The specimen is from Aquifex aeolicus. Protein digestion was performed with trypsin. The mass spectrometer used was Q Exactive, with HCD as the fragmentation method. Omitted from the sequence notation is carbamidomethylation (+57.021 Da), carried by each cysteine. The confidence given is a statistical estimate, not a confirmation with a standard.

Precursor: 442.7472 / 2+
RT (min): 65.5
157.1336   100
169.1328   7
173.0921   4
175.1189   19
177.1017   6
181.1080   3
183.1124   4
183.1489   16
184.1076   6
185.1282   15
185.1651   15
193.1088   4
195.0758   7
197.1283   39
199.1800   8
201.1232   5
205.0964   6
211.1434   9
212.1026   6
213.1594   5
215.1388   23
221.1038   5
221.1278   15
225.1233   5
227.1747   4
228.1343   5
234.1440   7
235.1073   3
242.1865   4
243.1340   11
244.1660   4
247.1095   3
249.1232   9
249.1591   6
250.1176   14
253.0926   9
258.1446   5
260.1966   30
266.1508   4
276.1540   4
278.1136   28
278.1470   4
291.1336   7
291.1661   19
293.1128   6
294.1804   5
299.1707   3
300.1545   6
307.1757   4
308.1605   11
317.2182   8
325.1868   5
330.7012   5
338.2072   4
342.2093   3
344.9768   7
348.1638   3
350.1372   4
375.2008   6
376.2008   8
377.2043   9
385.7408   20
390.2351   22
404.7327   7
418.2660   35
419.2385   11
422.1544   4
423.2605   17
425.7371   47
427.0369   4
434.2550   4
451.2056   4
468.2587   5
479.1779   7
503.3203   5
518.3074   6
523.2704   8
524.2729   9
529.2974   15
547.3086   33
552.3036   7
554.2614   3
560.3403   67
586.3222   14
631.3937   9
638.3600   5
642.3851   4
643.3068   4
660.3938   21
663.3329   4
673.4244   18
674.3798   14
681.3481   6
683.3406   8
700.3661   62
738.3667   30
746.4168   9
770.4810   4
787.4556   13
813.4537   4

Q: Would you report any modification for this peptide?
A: No reportable modification.

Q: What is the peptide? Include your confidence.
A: AINYYIK
Assignment confidence: 0.98

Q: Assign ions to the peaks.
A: a2 (157.1336) | y5 (700.3661) | y2 (260.1966) | y3 (423.2605) | b2 (185.1282) | y4 (586.3222) | y5-NH3 (683.3406) | y2-H2O (242.1865) | y6 (813.4537) | b3 (299.1707) | internal INYY (554.2614)

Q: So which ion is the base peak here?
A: m/z 157.1336 is due to a2, that is, the first 2 residues (AI), charge 1+, minus CO.